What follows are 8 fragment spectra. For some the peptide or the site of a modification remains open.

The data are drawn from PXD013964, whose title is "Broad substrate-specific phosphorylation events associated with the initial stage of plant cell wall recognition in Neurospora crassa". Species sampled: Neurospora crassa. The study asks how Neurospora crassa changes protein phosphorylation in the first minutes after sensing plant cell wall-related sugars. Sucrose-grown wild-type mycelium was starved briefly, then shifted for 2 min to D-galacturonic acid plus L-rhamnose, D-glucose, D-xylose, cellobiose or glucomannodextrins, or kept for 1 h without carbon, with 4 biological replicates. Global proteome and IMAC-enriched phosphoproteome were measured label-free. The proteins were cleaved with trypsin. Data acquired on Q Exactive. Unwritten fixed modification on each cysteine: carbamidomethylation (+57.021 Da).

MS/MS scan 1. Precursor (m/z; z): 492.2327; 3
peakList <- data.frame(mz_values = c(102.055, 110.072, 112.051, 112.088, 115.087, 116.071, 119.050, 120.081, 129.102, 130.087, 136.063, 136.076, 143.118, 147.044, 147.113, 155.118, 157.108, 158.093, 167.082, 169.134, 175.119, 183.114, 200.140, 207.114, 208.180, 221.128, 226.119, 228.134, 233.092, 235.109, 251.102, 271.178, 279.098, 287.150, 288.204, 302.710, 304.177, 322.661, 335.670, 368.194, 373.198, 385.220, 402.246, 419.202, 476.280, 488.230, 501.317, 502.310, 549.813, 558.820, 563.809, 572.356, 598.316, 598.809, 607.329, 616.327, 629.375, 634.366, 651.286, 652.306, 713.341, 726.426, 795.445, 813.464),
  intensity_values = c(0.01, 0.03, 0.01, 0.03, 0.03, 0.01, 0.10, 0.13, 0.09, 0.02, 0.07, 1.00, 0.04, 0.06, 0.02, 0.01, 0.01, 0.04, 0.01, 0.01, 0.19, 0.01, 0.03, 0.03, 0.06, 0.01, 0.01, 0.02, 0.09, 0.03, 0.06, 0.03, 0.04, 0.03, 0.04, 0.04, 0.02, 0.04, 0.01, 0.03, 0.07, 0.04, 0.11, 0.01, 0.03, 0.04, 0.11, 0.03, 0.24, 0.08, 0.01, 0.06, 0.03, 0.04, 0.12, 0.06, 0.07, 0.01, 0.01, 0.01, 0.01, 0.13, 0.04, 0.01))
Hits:
1) YDFRS(ph)PGAVNLR | almost certain, 99%
Chemical formula: C62H96N19O21P
Share of listed intensity explained: 69%
Order taken from the database: Y1-D2, F3-S5
Identified fragments: 175.119 y_1, 288.204 y_2, 402.246 y_3, 501.317 y_4, 572.356 y_5, 629.375 y_6, 726.426 y_7, 598.809 y_10^2+, 279.098 b_2, 157.108 y_1-18, 158.093 y_1-17, 271.178 y_2-17, 385.220 y_3-17, 795.445 y_8-98, 476.280 y_9-98^2+, 549.813 y_10-98^2+, 607.329 y_11-98^2+, 651.286 b_5-98, 488.230 b_9-98^2+, 251.102 a_2, 200.140 internal-NL-28, 226.119 internal-PGA, 228.134 internal-NL, 304.177 internal-FR, 419.202 internal-DFR, 112.088 imm(R-17), 120.081 imm(F), 136.076 imm(Y)

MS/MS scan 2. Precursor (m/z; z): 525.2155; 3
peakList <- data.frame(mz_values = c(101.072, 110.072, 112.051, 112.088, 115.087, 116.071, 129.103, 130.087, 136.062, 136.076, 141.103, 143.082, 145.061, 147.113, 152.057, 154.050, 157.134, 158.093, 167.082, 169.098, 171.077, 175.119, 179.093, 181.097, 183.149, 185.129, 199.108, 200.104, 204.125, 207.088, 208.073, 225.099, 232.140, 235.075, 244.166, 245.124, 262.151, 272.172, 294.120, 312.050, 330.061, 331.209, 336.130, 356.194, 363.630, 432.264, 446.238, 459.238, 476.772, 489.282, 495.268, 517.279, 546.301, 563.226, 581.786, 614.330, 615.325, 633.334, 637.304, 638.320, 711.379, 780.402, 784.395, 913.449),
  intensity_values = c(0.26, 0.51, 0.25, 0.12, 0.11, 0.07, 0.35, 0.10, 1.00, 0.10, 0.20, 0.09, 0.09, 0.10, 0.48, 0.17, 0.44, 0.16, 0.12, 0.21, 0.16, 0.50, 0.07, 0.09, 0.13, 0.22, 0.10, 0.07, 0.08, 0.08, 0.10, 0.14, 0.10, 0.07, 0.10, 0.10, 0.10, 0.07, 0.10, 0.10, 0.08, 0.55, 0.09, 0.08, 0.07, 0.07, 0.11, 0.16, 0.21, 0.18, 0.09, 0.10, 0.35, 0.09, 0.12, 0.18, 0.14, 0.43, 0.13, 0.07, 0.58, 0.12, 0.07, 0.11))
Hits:
1) SM(ox)SEHS(ph)SVSGGGLSR | less likely, 35%
2) SM(ox)SEHSS(ph)VSGGGLSR | less likely, 35%
3) SM(ox)S(ph)EHSSVSGGGLSR | less likely, 20%
4) S(ph)M(ox)SEHSSVSGGGLSR | less likely, 5%
Too few site-determining ions to place the modification firmly.
Identified fragments, taking the likeliest candidate: 175.119 y_1, 262.151 y_2, 432.264 y_4, 489.282 y_5, 546.301 y_6, 633.334 y_7, 235.075 b_2, 158.093 y_1-17, 245.124 y_2-17, 615.325 y_7-18, 171.077 b_2-64, 110.072 imm(H), 112.088 imm(R-17)

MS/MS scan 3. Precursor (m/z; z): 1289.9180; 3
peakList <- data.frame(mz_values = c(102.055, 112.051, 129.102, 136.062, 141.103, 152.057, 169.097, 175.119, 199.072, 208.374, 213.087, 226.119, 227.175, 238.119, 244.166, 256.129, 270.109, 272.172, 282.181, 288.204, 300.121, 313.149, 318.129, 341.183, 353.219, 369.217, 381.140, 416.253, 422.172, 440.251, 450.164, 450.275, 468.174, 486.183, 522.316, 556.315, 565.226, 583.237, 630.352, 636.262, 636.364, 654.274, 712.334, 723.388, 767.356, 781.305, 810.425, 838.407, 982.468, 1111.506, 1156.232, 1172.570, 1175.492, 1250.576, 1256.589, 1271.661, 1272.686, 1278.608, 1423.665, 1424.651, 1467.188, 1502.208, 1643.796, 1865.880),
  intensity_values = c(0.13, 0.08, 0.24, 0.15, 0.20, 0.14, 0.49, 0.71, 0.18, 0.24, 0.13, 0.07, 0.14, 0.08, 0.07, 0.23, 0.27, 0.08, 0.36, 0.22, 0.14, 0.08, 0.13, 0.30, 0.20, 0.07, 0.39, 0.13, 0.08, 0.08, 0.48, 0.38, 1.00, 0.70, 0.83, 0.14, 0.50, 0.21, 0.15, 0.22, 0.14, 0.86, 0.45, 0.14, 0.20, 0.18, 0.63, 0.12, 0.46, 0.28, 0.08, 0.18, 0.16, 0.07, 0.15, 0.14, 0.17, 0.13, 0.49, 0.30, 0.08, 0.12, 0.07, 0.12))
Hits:
1) (pyro)-QGTESPALATSSTPDKPAS(ph)LAAGNEPSQEGDSSNPHIR | highly likely, 85%
Chemical formula: C156H248N47O66P
Share of listed intensity explained: 73%
Order taken from the database: Q1-T3, E4-S5, T10-E25, P26-Q28, G30-D31, P35-H36
Identified fragments: 175.119 y_1, 288.204 y_2, 522.316 y_4, 636.364 y_5, 723.388 y_6, 810.425 y_7, 982.468 y_9, 1111.506 y_10, 1423.665 y_13, 712.334 y_13^2+, 270.109 b_3, 486.183 b_5, 583.237 b_6, 654.274 b_7, 767.356 b_8, 838.407 b_9, 1172.570 y_23-98^2+, 1278.608 y_25-98^2+, 1502.208 y_30-98^2+, 381.140 b_4-18, 468.174 b_5-18, 565.226 b_6-18, 636.262 b_7-18, 141.103 internal-PA-28, 169.097 internal-PA, 213.087 internal-PD, 238.119 internal-SPA-18, 256.129 internal-SPA, 282.181 internal-PAL, 300.121 internal-TES-18, 313.149 internal-PSQ, 318.129 internal-TES, 341.183 internal-PDK, 353.219 internal-PALA, 369.217 internal-SPAL, 102.055 imm(E)

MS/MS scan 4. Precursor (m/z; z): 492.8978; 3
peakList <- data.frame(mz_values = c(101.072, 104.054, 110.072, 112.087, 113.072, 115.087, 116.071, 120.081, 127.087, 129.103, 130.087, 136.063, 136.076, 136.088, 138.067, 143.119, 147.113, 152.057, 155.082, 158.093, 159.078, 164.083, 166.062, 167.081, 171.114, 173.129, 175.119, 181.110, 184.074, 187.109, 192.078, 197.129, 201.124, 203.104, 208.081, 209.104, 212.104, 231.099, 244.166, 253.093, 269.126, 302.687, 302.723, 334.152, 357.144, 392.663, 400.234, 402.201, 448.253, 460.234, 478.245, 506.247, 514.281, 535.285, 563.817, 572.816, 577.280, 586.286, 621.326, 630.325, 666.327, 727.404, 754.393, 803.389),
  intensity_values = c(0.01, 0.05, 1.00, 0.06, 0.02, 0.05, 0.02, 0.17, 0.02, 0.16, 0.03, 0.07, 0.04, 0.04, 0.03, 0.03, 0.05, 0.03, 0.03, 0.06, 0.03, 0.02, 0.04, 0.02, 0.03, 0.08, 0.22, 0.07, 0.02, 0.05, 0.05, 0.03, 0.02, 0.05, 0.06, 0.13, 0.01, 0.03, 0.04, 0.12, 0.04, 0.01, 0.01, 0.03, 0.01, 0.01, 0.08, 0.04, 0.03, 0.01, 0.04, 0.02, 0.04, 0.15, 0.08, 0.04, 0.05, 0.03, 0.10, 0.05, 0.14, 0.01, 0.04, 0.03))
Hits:
1) HDVAMSRLS(ph)PAGR | highly likely, 90%
2) HDVAMS(ph)RLSPAGR | less likely, 10%
Too few site-determining ions to place the modification firmly.
Chemical formula: C57H98N21O21PS
Share of listed intensity explained: 46%
Order taken from the database: H1-D2, V3-A4, M5-S9, P10-G12
Identified fragments, taking the likeliest candidate: 175.119 y_1, 400.234 y_4, 253.093 b_2, 212.104 b_4^2+, 158.093 y_1-17, 514.281 y_10-98^2+, 563.817 y_11-98^2+, 621.326 y_12-98^2+, 334.152 b_3-18, 460.234 precursor-98^3+, 143.119 internal-VA-28, 171.114 internal-VA, 104.054 imm(M), 110.072 imm(H), 112.087 imm(R-17)

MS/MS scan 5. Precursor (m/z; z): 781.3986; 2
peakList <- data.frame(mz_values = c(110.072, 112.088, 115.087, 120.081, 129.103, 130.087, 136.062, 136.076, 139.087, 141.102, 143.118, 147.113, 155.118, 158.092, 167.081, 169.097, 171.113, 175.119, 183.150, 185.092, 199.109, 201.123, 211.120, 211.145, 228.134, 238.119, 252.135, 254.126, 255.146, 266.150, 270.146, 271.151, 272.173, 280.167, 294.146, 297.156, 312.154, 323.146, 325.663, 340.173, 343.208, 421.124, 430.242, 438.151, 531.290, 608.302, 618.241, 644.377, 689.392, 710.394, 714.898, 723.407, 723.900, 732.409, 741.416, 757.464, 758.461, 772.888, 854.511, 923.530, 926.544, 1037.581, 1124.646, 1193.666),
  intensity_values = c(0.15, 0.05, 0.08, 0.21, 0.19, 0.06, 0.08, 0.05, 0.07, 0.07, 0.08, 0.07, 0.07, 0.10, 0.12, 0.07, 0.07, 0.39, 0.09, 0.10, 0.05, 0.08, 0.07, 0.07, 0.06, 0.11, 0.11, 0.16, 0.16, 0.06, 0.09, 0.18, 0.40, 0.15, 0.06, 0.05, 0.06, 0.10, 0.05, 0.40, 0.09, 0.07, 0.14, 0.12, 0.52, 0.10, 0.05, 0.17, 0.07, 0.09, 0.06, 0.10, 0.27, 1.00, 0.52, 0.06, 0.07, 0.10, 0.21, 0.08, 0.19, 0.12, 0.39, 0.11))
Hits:
1) NRS(ph)PTPATLAQGLR | highly likely, 90%
Chemical formula: C62H109N22O23P
Share of listed intensity explained: 42%
Order taken from the database: N1-R2, P4-T5, P6-A7, T8-L13
Identified fragments: 175.119 y_1, 758.461 y_7, 926.544 y_9, 1124.646 y_11, 271.151 b_2, 438.151 b_3, 158.092 y_1-17, 1193.666 y_12-98, 254.126 b_2-17, 340.173 b_3-98, 421.124 b_3-17, 618.241 b_5-18, 732.409 precursor-98^2+, 772.888 precursor-17^2+, 141.102 internal-PA-28, 143.118 internal-GL-28, 169.097 internal-PA, 171.113 internal-GL, 199.109 internal-PT, 252.135 internal-TPA-18, 270.146 internal-TPA, 112.088 imm(R-17)

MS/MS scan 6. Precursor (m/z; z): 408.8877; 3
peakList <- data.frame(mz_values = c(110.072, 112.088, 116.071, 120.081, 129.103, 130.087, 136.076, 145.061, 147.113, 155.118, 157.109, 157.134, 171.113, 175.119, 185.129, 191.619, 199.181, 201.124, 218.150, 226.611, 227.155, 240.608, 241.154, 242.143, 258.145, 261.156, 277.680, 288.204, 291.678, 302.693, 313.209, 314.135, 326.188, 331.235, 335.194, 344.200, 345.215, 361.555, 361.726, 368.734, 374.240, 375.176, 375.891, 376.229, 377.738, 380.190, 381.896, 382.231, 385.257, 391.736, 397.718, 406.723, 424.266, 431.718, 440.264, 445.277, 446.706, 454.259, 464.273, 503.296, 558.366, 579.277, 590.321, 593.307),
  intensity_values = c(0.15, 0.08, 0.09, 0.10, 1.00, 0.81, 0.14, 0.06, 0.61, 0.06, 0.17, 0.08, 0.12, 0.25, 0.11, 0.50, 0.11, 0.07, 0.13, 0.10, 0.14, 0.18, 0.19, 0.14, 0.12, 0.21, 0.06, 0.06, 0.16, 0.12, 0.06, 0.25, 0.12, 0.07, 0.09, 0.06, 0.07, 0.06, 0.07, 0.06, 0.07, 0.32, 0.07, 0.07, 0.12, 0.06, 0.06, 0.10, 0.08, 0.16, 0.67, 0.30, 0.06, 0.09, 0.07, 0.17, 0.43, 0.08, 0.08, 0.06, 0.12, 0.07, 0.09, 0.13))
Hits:
1) RRTS(ph)VSLPTK | more likely than not, 70%
2) RRT(ph)SVSLPTK | less likely, 30%
Too few site-determining ions to place the modification firmly.
Identified fragments, taking the likeliest candidate: 147.113 y_1, 345.215 y_3, 313.209 b_2, 157.109 b_2^2+, 129.103 y_1-18, 130.087 y_1-17, 116.071 y_2-17^2+, 242.143 b_4-98^2+, 291.678 b_5-98^2+, 335.194 b_6-98^2+, 375.176 b_6-18^2+, 391.736 b_7-98^2+, 431.718 b_7-18^2+, 440.264 b_8-98^2+, 376.229 precursor-98^3+, 112.088 imm(R-17)

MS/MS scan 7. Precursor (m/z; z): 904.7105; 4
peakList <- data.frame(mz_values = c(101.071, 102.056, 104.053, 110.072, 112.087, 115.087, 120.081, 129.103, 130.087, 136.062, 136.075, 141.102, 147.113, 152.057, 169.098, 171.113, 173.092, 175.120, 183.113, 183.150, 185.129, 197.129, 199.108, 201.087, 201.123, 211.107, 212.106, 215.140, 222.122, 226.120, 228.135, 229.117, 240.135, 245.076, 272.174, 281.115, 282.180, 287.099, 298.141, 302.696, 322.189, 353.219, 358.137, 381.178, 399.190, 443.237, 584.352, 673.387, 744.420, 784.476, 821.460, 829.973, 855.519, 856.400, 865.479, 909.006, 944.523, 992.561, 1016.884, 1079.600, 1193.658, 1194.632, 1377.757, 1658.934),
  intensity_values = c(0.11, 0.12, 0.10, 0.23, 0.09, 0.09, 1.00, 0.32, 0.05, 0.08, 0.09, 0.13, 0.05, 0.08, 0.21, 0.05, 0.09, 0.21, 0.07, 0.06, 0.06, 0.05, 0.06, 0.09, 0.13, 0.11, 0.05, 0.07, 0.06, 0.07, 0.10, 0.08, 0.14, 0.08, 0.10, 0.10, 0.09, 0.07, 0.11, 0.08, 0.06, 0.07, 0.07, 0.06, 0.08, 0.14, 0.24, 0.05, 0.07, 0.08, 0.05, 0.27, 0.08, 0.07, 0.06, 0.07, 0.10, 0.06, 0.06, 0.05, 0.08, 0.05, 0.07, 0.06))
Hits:
1) INGDAPSRPQT(ph)PAETLASAPALALNSHASLPSRPK | about even, 55%
2) INGDAPS(ph)RPQTPAETLASAPALALNSHASLPSRPK | less likely, 25%
3) INGDAPSRPQTPAET(ph)LASAPALALNSHASLPSRPK | less likely, 5%
Too few site-determining ions to place the modification firmly.
Identified fragments, taking the likeliest candidate: 147.113 y_1, 584.352 y_5, 784.476 y_7, 855.519 y_8, 992.561 y_9, 1079.600 y_10, 1193.658 y_11, 1377.757 y_13, 1658.934 y_16, 829.973 y_16^2+, 865.479 y_17^2+, 909.006 y_18^2+, 944.523 y_19^2+, 744.420 y_22^3+, 228.135 b_2, 129.103 y_1-18, 130.087 y_1-17, 821.460 y_16-17^2+, 211.107 b_2-17, 856.400 b_16-17^2+, 240.135 internal-APA, 282.180 internal-PAL, 287.099 internal-NGD, 298.141 internal-PAE, 353.219 internal-APAL, 358.137 internal-NGDA, 399.190 internal-PAET, 101.071 imm(Q), 102.056 imm(E), 110.072 imm(H), 112.087 imm(R-17)

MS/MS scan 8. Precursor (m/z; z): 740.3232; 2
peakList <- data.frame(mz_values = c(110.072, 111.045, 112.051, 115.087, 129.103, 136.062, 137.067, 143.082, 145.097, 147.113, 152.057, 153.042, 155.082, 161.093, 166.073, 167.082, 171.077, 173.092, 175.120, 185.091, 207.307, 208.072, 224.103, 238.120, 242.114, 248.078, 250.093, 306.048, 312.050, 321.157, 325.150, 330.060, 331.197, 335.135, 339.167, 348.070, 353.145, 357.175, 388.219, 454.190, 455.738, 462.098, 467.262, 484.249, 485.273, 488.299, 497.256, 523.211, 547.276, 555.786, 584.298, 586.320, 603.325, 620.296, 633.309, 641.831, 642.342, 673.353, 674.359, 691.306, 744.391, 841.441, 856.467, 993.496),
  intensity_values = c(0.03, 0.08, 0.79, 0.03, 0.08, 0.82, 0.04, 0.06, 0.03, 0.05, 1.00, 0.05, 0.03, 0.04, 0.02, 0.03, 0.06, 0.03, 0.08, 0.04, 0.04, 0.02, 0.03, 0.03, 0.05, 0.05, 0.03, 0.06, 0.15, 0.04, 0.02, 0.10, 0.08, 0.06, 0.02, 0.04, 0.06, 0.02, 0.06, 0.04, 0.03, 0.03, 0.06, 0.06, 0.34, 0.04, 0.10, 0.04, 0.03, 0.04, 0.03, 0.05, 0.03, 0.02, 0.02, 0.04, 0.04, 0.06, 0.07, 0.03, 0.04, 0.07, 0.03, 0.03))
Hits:
1) (pyro)-QASTTS(ph)PASTPGPSK | highly likely, 85%
2) (pyro)-QAST(ph)TSPASTPGPSK | less likely, 5%
3) (pyro)-QASTT(ph)SPASTPGPSK | less likely, 5%
Too few site-determining ions to place the modification firmly.
Chemical formula: C58H95N16O27P
Share of listed intensity explained: 19%
Order taken from the database: Q1-S6, P13-S14
Identified fragments, taking the likeliest candidate: 147.113 y_1, 331.197 y_3, 388.219 y_4, 485.273 y_5, 586.320 y_6, 673.353 y_7, 744.391 y_8, 841.441 y_9, 129.103 y_1-18, 467.262 y_5-18, 455.738 y_10-98^2+, 353.145 b_4-18, 454.190 b_5-18, 155.082 a_2, 242.114 a_3